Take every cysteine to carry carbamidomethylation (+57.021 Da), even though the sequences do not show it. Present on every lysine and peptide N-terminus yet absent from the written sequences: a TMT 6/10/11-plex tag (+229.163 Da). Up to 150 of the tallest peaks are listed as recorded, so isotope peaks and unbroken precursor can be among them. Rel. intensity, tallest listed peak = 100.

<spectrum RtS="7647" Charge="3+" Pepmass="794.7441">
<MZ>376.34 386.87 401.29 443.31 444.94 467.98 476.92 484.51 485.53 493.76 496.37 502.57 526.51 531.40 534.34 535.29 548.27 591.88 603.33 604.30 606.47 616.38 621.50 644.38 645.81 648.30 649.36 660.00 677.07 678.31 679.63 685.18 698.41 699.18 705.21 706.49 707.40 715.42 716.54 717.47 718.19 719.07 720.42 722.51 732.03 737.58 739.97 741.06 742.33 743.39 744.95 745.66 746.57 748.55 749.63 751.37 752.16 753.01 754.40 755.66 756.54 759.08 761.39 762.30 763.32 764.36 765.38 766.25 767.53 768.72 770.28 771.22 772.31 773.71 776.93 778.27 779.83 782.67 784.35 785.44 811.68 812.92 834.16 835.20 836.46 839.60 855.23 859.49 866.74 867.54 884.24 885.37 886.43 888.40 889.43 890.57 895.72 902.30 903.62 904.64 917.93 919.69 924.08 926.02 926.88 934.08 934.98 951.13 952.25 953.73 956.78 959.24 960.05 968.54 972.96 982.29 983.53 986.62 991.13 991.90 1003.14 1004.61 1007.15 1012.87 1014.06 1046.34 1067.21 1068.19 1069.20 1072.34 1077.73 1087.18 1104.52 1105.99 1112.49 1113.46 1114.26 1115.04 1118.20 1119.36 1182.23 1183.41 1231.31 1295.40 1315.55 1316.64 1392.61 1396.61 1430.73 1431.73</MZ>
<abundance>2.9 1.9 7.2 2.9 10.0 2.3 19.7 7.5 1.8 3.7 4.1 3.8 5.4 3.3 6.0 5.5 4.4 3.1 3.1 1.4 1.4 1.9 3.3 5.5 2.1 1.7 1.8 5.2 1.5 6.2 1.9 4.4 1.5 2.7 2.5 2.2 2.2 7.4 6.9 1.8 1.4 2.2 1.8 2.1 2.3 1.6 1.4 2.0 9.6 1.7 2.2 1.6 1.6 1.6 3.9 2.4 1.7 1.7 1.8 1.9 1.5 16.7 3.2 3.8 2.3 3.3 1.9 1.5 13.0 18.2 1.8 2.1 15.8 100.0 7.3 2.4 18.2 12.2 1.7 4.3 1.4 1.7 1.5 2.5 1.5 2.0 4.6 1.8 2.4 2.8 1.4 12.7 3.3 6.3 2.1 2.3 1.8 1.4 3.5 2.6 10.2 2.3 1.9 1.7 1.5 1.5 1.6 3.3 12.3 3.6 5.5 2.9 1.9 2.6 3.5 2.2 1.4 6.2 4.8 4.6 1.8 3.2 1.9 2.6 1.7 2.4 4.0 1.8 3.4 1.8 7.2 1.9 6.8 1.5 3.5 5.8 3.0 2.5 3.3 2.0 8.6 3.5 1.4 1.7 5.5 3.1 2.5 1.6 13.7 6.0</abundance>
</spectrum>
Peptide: TAELAGITTLDDPLGHM(ox)PER
How sure: 0.99
Theoretical neutral mass: 2381.2100 Da | Cleavages seen: 10 of 19 | Protein: Myeloid differentiation primary response protein MyD88 (MYD88, Q99836) | Location: 141-160 | Species: Homo sapiens
Peak labels:
401.29	y3
476.92	y8²⁺
548.27	y4
644.38	b4
715.42	b5
742.33	y6
743.39	y6 M+1
772.31	b6
885.37	b7
886.43	b7 M+1
952.25	y8
986.62	b8
1182.23	y10
1183.41	y10 M+1
1430.73	b12
1431.73	b12 M+1

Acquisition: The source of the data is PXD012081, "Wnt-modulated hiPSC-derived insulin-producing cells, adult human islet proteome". The sample originates from Homo sapiens. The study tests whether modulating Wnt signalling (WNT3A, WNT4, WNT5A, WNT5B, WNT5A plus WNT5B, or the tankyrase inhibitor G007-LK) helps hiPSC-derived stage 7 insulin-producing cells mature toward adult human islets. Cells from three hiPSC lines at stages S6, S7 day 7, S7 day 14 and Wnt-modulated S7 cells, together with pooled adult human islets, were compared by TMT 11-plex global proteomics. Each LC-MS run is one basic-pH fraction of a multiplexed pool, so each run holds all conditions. Experimental condition: run type: fraction series; material: hiPSC-derived pancreatic endocrine cells and adult pancreatic islets (mixed in TMT pool); extract: basic pH reversed-phase peptide fraction. Digest: trypsin. Instrument used: Orbitrap Fusion. Fragmentation used: CID. Fragment tolerance: 0.5 m/z.